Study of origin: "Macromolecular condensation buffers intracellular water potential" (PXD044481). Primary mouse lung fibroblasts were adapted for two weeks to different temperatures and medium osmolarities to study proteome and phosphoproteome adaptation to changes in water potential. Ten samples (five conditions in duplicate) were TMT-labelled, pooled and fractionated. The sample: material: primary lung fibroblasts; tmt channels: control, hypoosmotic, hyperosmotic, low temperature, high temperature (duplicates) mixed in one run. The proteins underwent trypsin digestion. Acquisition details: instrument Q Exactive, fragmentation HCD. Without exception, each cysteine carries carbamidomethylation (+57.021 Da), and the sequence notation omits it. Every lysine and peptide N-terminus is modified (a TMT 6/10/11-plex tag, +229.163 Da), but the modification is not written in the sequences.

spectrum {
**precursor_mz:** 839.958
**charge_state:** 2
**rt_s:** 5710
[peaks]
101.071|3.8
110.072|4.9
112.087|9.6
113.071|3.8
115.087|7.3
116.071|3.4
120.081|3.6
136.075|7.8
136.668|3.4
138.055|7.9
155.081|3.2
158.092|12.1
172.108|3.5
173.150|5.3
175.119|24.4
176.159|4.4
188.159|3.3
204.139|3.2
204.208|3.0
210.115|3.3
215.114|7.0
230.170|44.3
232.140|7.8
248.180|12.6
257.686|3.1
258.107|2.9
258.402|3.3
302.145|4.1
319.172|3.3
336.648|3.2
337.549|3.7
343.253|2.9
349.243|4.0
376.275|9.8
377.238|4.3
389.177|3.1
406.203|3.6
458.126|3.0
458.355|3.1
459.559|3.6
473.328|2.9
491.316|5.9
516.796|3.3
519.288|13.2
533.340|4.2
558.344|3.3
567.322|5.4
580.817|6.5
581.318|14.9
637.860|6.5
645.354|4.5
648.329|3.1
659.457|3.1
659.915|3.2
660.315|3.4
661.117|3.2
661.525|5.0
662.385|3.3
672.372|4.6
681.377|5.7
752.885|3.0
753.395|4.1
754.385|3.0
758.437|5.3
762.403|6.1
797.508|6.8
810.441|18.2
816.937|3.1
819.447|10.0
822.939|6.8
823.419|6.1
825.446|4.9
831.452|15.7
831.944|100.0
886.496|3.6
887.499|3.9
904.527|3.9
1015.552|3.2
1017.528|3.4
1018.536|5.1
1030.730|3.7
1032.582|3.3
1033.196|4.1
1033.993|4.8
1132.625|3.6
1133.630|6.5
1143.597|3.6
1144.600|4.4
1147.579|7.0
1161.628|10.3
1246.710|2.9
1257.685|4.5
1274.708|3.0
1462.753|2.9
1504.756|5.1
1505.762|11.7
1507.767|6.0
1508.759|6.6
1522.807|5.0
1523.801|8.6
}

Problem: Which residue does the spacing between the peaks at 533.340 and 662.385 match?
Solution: Here the gap is 129.045, a match for glutamate (E) with its residue mass of 129.043.

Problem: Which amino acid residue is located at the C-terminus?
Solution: That is arginine (R).

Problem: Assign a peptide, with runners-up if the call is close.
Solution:
  FREIQQELSSGR	very high

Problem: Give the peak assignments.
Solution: cleaved tag (230.17), y1 (175.12), y5 (519.29), y1-NH3 (158.09), imm(R-NH3) (112.09), y2 (232.14), y2-NH3 (215.11), b7²⁺ (580.82), b4-NH3 (758.44), b3-NH3 (645.35), b7-NH3 iso1 (1144.60), b1 (377.24), b2 (533.34), y3-NH3 (302.15), a1 (349.24), b5-NH3 iso1 (887.50), imm(Q) (101.07), imm(F) (120.08), y4 (406.20), b7-NH3 (1143.60), b5-NH3 (886.50), y9 (1017.53), y3 (319.17), b3 (662.39), y6 (648.33), y4-NH3 (389.18)

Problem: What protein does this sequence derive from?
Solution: Protein SON (Son, Q9QX47), residues 17 to 28.

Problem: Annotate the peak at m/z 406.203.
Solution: At m/z 406.203: y4, corresponding to the last 4 residues (SSGR), charge 1+.